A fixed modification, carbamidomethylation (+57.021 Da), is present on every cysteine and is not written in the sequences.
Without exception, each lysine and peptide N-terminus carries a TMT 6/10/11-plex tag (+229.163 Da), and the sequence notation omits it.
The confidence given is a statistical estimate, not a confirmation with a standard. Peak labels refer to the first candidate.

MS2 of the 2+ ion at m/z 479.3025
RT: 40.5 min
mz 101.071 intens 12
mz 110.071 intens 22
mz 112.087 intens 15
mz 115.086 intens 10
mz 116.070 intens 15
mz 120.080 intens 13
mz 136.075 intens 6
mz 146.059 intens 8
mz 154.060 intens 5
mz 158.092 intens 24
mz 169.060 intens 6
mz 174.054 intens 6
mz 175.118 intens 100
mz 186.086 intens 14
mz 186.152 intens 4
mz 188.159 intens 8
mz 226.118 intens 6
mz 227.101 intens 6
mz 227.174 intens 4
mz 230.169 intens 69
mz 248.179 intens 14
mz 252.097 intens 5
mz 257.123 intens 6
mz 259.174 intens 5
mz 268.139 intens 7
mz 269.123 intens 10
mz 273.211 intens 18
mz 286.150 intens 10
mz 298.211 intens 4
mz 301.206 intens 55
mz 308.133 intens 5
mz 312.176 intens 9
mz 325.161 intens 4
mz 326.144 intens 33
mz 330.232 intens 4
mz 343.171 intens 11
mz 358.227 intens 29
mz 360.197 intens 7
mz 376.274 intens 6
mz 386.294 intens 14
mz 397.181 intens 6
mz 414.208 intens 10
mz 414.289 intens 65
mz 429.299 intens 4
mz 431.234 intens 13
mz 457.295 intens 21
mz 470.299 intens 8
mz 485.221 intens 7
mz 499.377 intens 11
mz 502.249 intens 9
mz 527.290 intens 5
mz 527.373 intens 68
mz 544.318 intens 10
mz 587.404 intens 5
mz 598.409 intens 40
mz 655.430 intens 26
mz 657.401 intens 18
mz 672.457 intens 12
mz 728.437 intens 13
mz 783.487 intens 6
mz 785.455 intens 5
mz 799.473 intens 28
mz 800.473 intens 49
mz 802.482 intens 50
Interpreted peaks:
101.071 → immonium Q
112.087 → immonium R-NH3
158.092 → y1-NH3
175.118 → y1
186.086 → int GQ
227.174 → int LL
230.169 → tag ion
257.123 → int AGQ
273.211 → a1
286.150 → y2-NH3
298.211 → int LLA
301.206 → b1
343.171 → y3-NH3
360.197 → y3
386.294 → a2
414.208 → y4-NH3
414.289 → b2
431.234 → y4
470.299 → parent-H2O++
499.377 → a3
527.290 → y5-NH3
527.373 → b3
544.318 → y5
598.409 → b4
655.430 → b5
657.401 → y6
783.487 → b6
Sequence: ALLAGQR
ID confidence: confident, 99%
PTMs: only the fixed ones | Elemental formula: C39[13C]4H77N12[15N]O11 | Calculated monoisotopic mass: 956.5970 Da | Error: -6.8 ppm | Share of listed intensity explained: 59% | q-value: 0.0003 | Source protein: Nuclear factor NF-kappa-B p100 subunit (Nfkb2, Q9WTK5) | Position in protein: 472-478 | Precursor neutral mass: 956.590 Da

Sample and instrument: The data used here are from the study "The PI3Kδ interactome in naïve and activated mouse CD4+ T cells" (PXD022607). Sample from Mus musculus. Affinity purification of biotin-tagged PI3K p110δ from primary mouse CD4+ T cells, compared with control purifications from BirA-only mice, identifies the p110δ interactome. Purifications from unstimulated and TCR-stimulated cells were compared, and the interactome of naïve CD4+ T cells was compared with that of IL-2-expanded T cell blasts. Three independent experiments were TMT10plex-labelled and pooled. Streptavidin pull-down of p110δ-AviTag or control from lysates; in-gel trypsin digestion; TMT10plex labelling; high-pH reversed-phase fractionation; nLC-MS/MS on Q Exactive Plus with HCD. Sample conditions: material: CD4+ T cell blasts; extract: streptavidin affinity purification; mixed: p110δ-AviTag vs control pull-down, unstimulated vs TCR-stimulated. Digestion enzyme: trypsin. MS2 spectra: HCD, acquired on Q Exactive Plus.